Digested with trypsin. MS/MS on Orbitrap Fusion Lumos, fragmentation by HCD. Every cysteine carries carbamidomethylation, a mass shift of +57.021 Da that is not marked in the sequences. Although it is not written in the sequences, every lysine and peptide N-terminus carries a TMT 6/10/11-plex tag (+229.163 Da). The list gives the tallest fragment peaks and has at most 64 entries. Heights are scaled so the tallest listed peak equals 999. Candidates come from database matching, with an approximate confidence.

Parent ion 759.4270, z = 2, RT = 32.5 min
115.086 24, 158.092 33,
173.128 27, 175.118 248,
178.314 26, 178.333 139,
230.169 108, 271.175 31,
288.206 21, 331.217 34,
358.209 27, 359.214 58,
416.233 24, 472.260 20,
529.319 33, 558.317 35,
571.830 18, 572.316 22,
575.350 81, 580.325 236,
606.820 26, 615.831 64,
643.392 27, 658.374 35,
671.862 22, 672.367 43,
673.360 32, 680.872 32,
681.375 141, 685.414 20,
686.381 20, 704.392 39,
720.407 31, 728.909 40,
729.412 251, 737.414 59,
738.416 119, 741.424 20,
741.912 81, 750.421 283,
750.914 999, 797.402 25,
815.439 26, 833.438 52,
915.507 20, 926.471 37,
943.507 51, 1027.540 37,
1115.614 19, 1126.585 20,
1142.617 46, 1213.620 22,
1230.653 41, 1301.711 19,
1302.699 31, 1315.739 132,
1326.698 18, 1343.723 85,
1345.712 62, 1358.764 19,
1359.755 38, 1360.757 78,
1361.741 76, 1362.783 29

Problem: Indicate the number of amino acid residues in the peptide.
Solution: 11 residues long.

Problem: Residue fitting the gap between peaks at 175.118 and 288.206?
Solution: The spacing of 113.088 matches leucine or isoleucine (L/I), whose residue mass is 113.084.

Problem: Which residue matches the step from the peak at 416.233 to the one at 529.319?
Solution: Peak-to-peak difference 113.086; matches leucine or isoleucine (L/I), residue mass 113.084.

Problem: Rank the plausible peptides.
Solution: EGIREETVSLR (firm, 99%)

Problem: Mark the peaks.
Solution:
158.092,y1-NH3
175.118,y1
230.169,tag ion
271.175,y2-NH3
288.206,y2
331.217,a1
358.209,y3-NH3
359.214,b1
416.233,b2
472.260,b6²⁺
529.319,b3
558.317,y5-NH3
572.316,b8²⁺
575.350,y5
580.325,y10²⁺
606.820,b9-H2O²⁺
615.831,b9²⁺
672.367,b10²⁺
685.414,b4
686.381,y6-H2O
704.392,y6
750.421,prec-H2O²⁺
750.914,prec-NH3²⁺
815.439,y7-H2O
833.438,y7
915.507,a6
926.471,b6-NH3
943.507,b6
1027.540,b7-NH3
1126.585,b8-NH3
1142.617,y10-NH3
1213.620,b9-NH3
1230.653,b9
1315.739,a10
1326.698,b10-NH3
1343.723,b10

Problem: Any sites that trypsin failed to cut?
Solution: Count: 1. Location: after R4.

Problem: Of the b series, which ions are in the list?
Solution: b1, b2, b3, b4, b6, b8, b9 and b10.

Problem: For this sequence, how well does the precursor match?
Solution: m/z calculated: 759.4279. Resulting error: -1.2 ppm.

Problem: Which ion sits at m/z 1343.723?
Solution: That peak, m/z 1343.723, is b10: the first 10 residues (EGIREETVSL), charge 1+.